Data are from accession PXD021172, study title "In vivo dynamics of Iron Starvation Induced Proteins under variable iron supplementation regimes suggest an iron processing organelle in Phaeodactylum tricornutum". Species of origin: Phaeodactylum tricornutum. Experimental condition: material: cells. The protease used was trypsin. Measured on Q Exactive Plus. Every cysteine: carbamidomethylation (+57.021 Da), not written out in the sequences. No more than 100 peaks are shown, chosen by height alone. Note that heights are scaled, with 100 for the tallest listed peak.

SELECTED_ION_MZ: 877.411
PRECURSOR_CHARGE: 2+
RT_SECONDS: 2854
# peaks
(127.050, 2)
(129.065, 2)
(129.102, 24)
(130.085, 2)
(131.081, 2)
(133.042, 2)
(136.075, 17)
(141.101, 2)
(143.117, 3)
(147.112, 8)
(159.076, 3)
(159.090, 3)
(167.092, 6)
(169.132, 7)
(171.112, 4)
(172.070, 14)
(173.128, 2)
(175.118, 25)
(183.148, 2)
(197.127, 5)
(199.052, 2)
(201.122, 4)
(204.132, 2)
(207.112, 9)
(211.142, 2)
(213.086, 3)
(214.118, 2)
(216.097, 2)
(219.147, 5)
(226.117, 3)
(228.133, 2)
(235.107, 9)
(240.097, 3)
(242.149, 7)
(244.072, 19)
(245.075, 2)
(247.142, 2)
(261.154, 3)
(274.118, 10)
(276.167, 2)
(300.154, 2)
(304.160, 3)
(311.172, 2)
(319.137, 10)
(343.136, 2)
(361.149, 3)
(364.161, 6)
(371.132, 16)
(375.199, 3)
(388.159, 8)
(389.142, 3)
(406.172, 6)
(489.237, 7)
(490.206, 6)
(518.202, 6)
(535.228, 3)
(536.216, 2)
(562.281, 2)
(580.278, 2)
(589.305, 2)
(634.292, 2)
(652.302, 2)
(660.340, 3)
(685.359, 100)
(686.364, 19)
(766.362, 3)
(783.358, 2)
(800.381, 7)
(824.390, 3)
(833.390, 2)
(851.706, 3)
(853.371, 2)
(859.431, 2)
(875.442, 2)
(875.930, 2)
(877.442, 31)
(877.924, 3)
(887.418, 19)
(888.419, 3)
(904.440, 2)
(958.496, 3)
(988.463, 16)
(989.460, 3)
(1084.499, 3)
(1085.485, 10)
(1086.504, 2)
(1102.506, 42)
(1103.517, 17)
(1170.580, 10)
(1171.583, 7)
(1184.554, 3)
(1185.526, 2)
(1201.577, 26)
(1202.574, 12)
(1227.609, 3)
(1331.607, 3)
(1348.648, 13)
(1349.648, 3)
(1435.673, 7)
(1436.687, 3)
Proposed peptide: GNFSFVNTSDPVNAER 0.99
Explained intensity: 61%; Cleavages seen: 13 of 15; Protein: Uncharacterized protein (PHATRDRAFT_34096, B7FUQ4); Organism: Phaeodactylum tricornutum
Fragment annotation:
* 175.118 = y1
* 304.160 = y2
* 375.199 = y3
* 489.237 = y4
* 685.359 = y6
* 800.381 = y7
* 887.418 = y8
* 988.463 = y9
* 1102.506 = y10
* 1201.577 = y11
* 1348.648 = y12
* 1435.673 = y13
* 172.070 = b2
* 319.137 = b3
* 406.172 = b4
* 652.302 = b6
* 783.358 = y7-NH3
* 1084.499 = y10-H2O
* 1085.485 = y10-NH3
* 1184.554 = y11-NH3
* 1331.607 = y12-NH3
* 388.159 = b4-H2O
* 389.142 = b4-NH3
* 535.228 = b5-H2O
* 536.216 = b5-NH3
* 634.292 = b6-H2O
* 169.132 = internal PV-CO
* 197.127 = internal PV
* 207.112 = internal FS-CO
* 213.086 = internal DP
* 214.118 = internal VN
* 216.097 = internal NT
* 219.147 = internal FV-CO
* 235.107 = internal FS
* 247.142 = internal FV
* 311.172 = internal PVN
* 686.364 = y6 isotope
* 888.419 = y8 isotope
* 989.460 = y9 isotope
* 1103.517 = y10 isotope
* 1202.574 = y11 isotope
* 1349.648 = y12 isotope
* 1436.687 = y13 isotope